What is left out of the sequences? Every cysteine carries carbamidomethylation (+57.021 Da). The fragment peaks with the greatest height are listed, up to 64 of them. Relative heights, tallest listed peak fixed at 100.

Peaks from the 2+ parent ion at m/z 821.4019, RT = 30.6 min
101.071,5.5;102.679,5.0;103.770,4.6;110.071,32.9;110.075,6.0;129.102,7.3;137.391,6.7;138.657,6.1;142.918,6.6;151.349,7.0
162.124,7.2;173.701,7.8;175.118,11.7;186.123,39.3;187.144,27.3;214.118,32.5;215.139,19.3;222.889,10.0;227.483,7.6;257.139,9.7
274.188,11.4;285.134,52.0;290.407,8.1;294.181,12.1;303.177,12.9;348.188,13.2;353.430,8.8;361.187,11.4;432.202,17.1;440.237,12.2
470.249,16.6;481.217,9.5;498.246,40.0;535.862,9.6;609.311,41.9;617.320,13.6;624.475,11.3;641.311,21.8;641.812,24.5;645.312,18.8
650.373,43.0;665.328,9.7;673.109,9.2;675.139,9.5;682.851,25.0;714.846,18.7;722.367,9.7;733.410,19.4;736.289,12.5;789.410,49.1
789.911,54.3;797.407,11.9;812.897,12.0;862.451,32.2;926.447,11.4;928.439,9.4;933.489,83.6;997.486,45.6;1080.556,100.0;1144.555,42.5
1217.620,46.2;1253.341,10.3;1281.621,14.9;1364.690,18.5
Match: NVFHFAEM[+15.9949]PLHQR, probability 99%
PTMs: oxidation on M8
Molecular formula: C74H108N22O19S
Precursor error: +0.6 ppm
Bond coverage: 10 of 12
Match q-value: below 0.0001
Residues whose order the peaks leave open: N1-V2, P9-L10
Identified fragments:
| m/z | ion |
|---|---|
| 101.07 | imm. Q |
| 110.07 | imm. H |
| 175.12 | y1 |
| 186.12 | a2 |
| 214.12 | b2 |
| 303.18 | y2 |
| 361.19 | b3 |
| 432.20 | int FHF |
| 440.24 | y3 |
| 470.25 | a4 |
| 481.22 | b4-NH3 |
| 498.25 | b4 |
| 609.31 | y10-CH4SO(2+) |
| 617.32 | a5 |
| 641.31 | y10(2+) |
| 641.81 | y10(2+)+i |
| 645.31 | b5 |
| 650.37 | y5 |
| 682.85 | y11-CH4SO(2+) |
| 714.85 | y11(2+) |
| 733.41 | y6-CH4SO |
| 797.41 | y6 |
| 862.45 | y7-CH4SO |
| 926.45 | y7 |
| 933.49 | y8-CH4SO |
| 997.49 | y8 |
| 1080.56 | y9-CH4SO |
| 1144.56 | y9 |
| 1217.62 | y10-CH4SO |
| 1281.62 | y10 |
| 1364.69 | y11-CH4SO |

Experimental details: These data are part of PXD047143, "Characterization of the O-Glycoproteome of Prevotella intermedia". The sample originates from Prevotella intermedia ATCC 25611 = DSM 20706. Recorded for this sample: strain: ATCC 25611. The proteins were cleaved with trypsin. Instrument: Orbitrap Fusion Lumos.